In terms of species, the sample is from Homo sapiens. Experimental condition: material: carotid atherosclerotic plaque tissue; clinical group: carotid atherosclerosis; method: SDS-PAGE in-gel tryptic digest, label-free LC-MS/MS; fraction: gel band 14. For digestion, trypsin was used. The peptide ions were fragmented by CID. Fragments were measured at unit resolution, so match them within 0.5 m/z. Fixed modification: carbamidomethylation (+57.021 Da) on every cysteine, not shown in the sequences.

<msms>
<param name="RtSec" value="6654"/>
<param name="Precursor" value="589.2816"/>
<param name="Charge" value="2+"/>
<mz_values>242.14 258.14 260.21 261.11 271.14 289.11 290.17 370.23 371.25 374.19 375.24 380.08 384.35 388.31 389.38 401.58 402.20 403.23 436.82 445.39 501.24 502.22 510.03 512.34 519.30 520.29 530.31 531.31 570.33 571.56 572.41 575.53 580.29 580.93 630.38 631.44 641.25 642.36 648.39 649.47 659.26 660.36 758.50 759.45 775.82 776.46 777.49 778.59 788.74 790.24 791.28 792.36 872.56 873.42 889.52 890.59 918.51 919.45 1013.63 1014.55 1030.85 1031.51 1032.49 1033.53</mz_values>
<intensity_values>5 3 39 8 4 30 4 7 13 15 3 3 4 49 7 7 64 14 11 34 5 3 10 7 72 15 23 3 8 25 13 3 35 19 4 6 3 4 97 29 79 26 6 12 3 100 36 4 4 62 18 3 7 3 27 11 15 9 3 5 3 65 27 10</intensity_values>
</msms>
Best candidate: (fo)-MELQEMQLK
Match probability: 0.45
Other possibilities: (fo)-MEIQEMQLK (prob. 0.45)
I/L variants: identical fragment masses.
Precursor neutral mass: 1176.549 Da
Ion assignments, assuming the first: 776.46 (y6), 648.39 (y5), 659.26 (b5), 519.30 (y4), 1031.51 (b8), 402.20 (b3), 790.24 (b6), 388.31 (y3), 260.21 (y2), 777.49 (y6 M+1), 580.29 (p-H2O^2), 445.39 (y7^2), 289.11 (b2), 649.47 (y5 M+1), 1032.49 (b8 M+1), 889.52 (y7), 660.36 (b5 M+1), 530.31 (b4), 791.28 (b6 M+1), 918.51 (b7), 520.29 (y4 M+1), 374.19 (a3), 403.23 (b3 M+1), 371.25 (y3-NH3), 759.45 (y6-NH3), 890.59 (y7 M+1), 510.03 (y8^2), 919.45 (b7 M+1), 512.34 (b4-H2O), 872.56 (y7-NH3), 370.23 (y3-H2O), 389.38 (y3 M+1), 758.50 (y6-H2O), 242.14 (y2-H2O), 1014.55 (b8-NH3), 271.14 (b2-H2O), 630.38 (y5-H2O), 642.36 (b5-NH3), 384.35 (b3-H2O), 1013.63 (b8-H2O), 641.25 (b5-H2O), 531.31 (b4 M+1), 873.42 (y7-NH3 M+1)